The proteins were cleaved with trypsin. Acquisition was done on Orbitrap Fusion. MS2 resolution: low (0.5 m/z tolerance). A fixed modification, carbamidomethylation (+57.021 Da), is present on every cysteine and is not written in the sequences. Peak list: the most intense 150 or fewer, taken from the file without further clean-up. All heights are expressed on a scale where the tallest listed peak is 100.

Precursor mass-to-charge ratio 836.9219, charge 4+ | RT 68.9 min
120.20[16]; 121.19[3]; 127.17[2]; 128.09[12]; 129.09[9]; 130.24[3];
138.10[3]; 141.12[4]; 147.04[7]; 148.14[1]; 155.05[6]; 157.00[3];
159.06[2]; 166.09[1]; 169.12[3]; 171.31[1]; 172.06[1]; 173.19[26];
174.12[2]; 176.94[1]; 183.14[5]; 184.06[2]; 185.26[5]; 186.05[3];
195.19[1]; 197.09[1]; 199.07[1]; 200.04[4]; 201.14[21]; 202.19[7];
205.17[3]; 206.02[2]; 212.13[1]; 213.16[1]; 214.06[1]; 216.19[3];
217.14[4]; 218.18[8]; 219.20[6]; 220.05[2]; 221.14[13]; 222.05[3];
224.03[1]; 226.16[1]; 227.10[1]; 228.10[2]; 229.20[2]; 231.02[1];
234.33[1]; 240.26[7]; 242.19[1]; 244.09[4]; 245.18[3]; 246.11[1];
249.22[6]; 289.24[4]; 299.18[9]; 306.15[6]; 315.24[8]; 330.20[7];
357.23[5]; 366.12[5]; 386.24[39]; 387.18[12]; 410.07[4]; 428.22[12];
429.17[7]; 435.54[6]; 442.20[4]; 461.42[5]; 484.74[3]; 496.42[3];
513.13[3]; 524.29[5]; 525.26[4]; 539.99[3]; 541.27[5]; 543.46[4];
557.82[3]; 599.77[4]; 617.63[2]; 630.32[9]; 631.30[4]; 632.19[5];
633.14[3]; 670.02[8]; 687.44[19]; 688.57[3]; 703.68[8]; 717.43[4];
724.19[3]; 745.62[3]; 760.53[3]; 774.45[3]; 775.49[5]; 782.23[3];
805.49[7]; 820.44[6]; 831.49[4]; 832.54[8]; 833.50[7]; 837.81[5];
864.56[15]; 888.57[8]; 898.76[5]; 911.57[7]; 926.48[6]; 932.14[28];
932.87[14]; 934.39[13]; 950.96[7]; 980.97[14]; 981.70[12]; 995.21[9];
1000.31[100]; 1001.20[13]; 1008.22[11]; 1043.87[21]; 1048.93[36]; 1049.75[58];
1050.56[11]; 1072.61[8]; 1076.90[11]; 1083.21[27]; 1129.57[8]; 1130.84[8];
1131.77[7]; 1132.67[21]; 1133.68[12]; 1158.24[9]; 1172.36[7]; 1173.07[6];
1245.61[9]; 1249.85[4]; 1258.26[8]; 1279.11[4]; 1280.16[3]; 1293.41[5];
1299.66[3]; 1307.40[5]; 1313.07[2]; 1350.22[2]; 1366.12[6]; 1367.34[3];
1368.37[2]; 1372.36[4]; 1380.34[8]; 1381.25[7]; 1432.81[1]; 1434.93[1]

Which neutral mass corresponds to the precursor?
With 1.00728 as the proton mass, (m/z − 1.00728) × 4 = 3343.658 Da.

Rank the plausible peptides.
{"VTFGFTTPSRPAVLRPAGEDDGANGGSGPFPAAK": 0.99}

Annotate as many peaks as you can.
1000.31 (y31 3+), 386.24 (y4), 1048.93 (y32 3+), 173.19 (a2), 201.14 (b2), 687.44 (y7), 120.20 (immonium F), 864.56 (b16 2+ or y27 3+), 980.97 (y30 3+), 1245.61 (y14), 630.32 (y6), 218.18 (y2), 888.57 (y10), 330.20 (b3-H2O), 147.04 (y1), 183.14 (b2-H2O), 289.24 (y3), 831.49 (y9), 631.30 (y6 iso1), 774.45 (y8), 688.57 (y7 iso1)

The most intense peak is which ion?
The ion observed at m/z 1000.31 is y31 3+. It represents the last 31 residues (GFTTPSRPAVLRPAGEDDGANGGSGPFPAAK), charge 3+.